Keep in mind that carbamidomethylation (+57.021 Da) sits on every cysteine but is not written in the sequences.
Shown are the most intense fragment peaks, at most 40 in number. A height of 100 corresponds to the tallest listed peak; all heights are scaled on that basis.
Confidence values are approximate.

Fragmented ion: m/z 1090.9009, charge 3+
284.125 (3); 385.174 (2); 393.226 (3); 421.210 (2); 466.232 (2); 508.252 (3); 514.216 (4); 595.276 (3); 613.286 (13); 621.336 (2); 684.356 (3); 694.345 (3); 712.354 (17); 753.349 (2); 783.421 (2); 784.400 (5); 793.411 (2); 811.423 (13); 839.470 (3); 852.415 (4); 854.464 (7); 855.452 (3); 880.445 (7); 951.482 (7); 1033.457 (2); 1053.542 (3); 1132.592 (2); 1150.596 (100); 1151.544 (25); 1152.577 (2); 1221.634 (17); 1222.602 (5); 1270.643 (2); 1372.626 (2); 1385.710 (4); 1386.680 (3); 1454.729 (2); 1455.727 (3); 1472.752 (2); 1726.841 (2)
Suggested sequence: K[Formyl]YTLPPGVDPTQVSSSLSPEGTLTVEAPM[Oxidation]PK
Assignment confidence: 0.35
Assigned peaks: [(880.445, "y(17)++"), (784.400, "y(15)-H2O++"), (1385.710, "y(13)"), (1455.727, "y(14)-NH3"), (684.356, "y(13)-H2O++"), (1454.729, "y(14)-H2O"), (793.411, "y(15)++"), (1270.643, "y(12)-H2O"), (421.210, "b(3)"), (1472.752, "y(14)")]

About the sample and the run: The sample under study is from Homo sapiens. FFPE sections deparaffinized (xylene, ethanol series), lysed/reduced/alkylated at 99°C, trypsin digested, C18 desalted; EASY-nLC 1200 C18 75 min gradient on Q Exactive HF-X, DDA, HCD. Recorded for this sample: material: kidney biopsy, formalin-fixed paraffin-embedded; clinical group: focal segmental glomerulosclerosis (children). The digesting enzyme was trypsin. The technique used to fragment the peptides was HCD.